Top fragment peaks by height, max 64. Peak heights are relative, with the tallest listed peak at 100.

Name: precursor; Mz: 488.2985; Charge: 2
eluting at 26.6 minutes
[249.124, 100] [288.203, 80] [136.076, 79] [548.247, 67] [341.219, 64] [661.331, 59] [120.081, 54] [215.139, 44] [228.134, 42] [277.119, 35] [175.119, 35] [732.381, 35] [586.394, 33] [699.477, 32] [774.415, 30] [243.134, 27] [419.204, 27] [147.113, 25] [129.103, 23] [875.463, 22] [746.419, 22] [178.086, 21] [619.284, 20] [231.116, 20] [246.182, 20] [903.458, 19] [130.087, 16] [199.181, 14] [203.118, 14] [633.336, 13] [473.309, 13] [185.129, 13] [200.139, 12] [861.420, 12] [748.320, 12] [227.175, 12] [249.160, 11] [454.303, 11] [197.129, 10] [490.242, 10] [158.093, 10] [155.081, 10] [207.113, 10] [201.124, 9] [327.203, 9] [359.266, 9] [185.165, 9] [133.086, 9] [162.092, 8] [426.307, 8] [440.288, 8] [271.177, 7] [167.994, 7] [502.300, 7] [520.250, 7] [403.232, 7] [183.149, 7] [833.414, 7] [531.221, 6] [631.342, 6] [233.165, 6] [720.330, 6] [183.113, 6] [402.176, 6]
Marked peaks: y1 147.113, y2 246.182, y3 359.266, y4 473.309, y5 586.394, y6 699.477, b2 277.119, y1-H2O 129.103, y1-NH3 130.087, a2 249.124, internal NLV 327.203, internal LIN 341.219, internal INLV 440.288, internal LINL 454.303, immonium F 120.081
Candidates, best first:
- EFLINLVK (99%)
Formula: C47H78N10O12 | Precursor mass error: +2.4 ppm | Intensity explained: 33% | Bond coverage: 6 of 7 | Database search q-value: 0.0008 | From protein: Alpha-fetoprotein (AFP, P02771) | Species: Homo sapiens | Observed mass: 974.582 Da | Peptide ends: one end was not made by the enzyme

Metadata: Sample source (organism): Homo sapiens. Conditions of this sample: strain: Panc-1; material: pancreatic ductal adenocarcinoma cells; treatment: pull-down with bait Flag-PAI-1; extract: anti-Flag immunoprecipitate. The protein sample was treated with trypsin for digestion. Data were collected with HCD fragmentation on Q Exactive Plus.